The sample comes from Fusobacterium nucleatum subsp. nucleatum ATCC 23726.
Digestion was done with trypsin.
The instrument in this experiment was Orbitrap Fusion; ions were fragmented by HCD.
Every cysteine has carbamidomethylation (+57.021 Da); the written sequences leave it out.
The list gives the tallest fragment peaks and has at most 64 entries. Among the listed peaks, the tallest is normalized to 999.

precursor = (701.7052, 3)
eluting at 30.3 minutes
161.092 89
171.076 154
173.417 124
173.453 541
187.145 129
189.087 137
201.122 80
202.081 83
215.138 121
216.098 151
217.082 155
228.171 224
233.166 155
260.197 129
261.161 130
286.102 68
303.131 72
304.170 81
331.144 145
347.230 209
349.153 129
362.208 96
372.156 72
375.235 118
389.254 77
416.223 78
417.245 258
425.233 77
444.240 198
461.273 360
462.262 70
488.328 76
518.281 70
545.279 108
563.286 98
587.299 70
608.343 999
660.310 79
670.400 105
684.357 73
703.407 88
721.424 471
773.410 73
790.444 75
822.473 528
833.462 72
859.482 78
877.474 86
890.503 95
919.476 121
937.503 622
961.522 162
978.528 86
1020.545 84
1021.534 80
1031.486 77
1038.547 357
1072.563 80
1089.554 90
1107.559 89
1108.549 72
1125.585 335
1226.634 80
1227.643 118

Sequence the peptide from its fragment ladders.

Neutral precursor mass: 2102.094 Da, from m/z 701.7052 at charge 3+.

The y series goes from the C-terminus, and its starting value is water plus a proton (19.018):
y2 260.197: +241.179 = possibly K + L/I
y3 347.230: +87.033 = S
y4 461.273: +114.043 = N
y5 608.343: +147.070 = F
y6 721.424: +113.081 = L/I
y7 822.473: +101.049 = T
y8 937.503: +115.030 = D
y9 1038.547: +101.044 = T
y10 1125.585: +87.038 = S
y11 1226.634: +101.049 = T
Taking the last y ion from MH+ leaves 876.47 = an unassigned stretch

With a proton (1.007) as the starting point, the b ladder from the N-terminus reads:
b2 228.171: +227.164 = possibly K + V
b3 375.235: +147.064 = F
b4 488.328: +113.093 = L/I
b6 703.407: +215.079 = possibly N + T, or Q + S
b7 790.444: +87.037 = S
b8 877.474: +87.030 = S
b9 978.528: +101.054 = T

Result: {227.164}FL{215.079}SSTSTDTLFNS{241.179}, incomplete where a mass is shown. Mass does not tell L from I, so L stands for either.

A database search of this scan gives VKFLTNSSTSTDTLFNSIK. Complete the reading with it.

227.164: VK, 227.163 by calculation
215.079: TN, 215.091 by calculation
241.179: IK, 241.179 by calculation
Peptide mass: 2102.090 Da (calculated).

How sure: 0.99
Assignments: 161.09 int ST-CO, 171.08 int ST-H2O, 187.15 int LT-CO, 189.09 int ST, 201.12 int SI, 202.08 int NS, 215.14 int LT, 216.10 int TN, 217.08 int TD, 228.17 b(2)+, 233.17 int FL-CO, 260.20 y(2)+, 261.16 int FL, 303.13 int TNS, 347.23 y(3)+, 349.15 int FNS, 362.21 int FLT, 375.24 b(3)+, 389.25 int KFL, 444.24 y(4)-NH3+, 461.27 y(4)+, 488.33 b(4)+, 563.29 y(10)++, 608.34 y(5)+, 703.41 b(6)+, 721.42 y(6)+, 773.41 b(7)-NH3+, 790.44 b(7)+, 822.47 y(7)+, 859.48 b(8)-H2O+, 877.47 b(8)+, 919.48 y(8)-H2O+, 937.50 y(8)+, 978.53 b(9)+, 1020.55 y(9)-H2O+, 1021.53 y(9)-NH3+, 1038.55 y(9)+, 1107.56 y(10)-H2O+, 1108.55 y(10)-NH3+, 1125.59 y(10)+, 1226.63 y(11)+, 1227.64 y(11)+ M+1